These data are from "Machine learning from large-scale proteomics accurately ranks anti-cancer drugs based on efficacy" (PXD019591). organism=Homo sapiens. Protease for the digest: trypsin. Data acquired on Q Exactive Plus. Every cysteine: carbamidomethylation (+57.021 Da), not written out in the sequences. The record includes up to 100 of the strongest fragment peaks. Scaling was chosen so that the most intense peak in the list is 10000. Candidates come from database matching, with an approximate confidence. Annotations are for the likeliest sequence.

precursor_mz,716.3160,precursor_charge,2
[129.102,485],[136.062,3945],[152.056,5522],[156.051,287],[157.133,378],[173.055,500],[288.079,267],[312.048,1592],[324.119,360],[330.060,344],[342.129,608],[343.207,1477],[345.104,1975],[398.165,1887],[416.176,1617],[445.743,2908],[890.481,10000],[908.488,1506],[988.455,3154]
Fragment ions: y3 = 343.207 | y10 = 988.455 | b2 = 173.055 | b3 = 288.079 | b4 = 345.104 | y10-H3PO4 = 890.481 | y10-H3PO4²⁺ = 445.743
Leading candidate: DGDGVPGGGPLS(+79.97)PAR 90%
PTMs: phosphorylation on S12
Chemical formula: C56H91N18O24P
Monoisotopic mass: 1430.6191 Da
Precursor error: -1.2 ppm
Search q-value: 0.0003
Taxon: Homo sapiens
Observed mass: 1430.617 Da
Order not shown by the fragments: D1-G2, P6-S12, P13-R15